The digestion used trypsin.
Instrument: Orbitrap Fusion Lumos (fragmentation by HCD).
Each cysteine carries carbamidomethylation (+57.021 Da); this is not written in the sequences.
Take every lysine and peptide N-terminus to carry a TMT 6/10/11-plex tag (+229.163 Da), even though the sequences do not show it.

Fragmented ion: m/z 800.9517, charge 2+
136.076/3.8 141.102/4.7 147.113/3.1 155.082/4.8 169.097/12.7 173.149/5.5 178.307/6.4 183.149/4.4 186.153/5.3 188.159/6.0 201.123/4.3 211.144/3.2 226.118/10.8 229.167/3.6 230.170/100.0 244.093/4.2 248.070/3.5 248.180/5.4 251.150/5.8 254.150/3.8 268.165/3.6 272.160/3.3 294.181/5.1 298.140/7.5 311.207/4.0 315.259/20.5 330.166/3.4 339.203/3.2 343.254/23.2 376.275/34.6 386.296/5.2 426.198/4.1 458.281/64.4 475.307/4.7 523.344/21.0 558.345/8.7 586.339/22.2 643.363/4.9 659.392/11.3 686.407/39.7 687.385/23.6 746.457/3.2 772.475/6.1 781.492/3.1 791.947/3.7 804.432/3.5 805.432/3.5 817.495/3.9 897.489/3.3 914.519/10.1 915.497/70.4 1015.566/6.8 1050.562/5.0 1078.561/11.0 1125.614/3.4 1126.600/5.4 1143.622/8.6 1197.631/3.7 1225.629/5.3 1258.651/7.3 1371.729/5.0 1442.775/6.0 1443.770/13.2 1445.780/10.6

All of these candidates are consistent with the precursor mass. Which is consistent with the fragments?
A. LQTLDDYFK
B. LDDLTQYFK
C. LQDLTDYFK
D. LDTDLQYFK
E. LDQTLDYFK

Candidate E, LDQTLDYFK.

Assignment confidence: almost certain, 99%
Peak labels: 136.076 [imm Y]; 230.170 [cleaved tag]; 244.093 [int(DQ)]; 315.259 [a1+]; 330.166 [int(TLD)]; 343.254 [b1+]; 376.275 [y1+]; 458.281 [b2+]; 523.344 [y2+]; 558.345 [a3+]; 586.339 [b3+]; 659.392 [a4+]; 686.407 [y3+]; 687.385 [b4+]; 791.947 [prec-H2O++]; 897.489 [b6-H2O+]; 914.519 [y5+]; 915.497 [b6+]; 1015.566 [y6+]; 1050.562 [a7+]; 1078.561 [b7+]; 1125.614 [y7-H2O+]; 1126.600 [y7-NH3+]; 1143.622 [y7+]; 1197.631 [a8+]; 1225.629 [b8+]; 1258.651 [y8+]